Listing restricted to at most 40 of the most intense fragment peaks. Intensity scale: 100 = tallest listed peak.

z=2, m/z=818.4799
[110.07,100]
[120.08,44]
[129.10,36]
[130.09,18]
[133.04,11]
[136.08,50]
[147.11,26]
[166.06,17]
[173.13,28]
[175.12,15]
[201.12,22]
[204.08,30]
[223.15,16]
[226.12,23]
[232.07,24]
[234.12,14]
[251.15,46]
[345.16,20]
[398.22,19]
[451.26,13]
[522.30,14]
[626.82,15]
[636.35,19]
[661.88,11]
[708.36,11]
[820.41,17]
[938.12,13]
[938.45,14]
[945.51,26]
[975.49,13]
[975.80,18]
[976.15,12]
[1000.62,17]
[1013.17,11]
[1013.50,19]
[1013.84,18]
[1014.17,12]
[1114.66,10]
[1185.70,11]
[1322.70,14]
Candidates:
* SILHANPQLLAAFIK (very likely)
PTMs: none
Chemical formula: C77H126N20O19
Precursor error: -3.4 ppm
Intensity explained: 43%
Bonds covered: 6 of 14
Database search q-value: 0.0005
Source protein: Histone acetyltransferase p300 (EP300, Q09472)
Location: 2072-2086
Termini: one end was not made by the enzyme
Annotation:
110.07,imm(H)
120.08,imm(F)
129.10,y1-H2O+
173.13,a2+
147.11,y1+
201.12,b2+
636.35,b6+
130.09,y1-NH3+
1000.62,y9+
522.30,b5+
451.26,b4+
661.88,y12++
1185.70,y11+
1114.66,y10+

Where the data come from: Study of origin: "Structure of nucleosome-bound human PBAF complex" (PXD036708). Taxonomy: Homo sapiens. Sample conditions: strain: Expi293F; material: purified recombinant PBAF complex bound to acetylated nucleosome; treatment: DSS cross-linking with ADP-BeF3. The enzyme used for digestion was trypsin. Note that the data were acquired on Q Exactive with HCD fragmentation.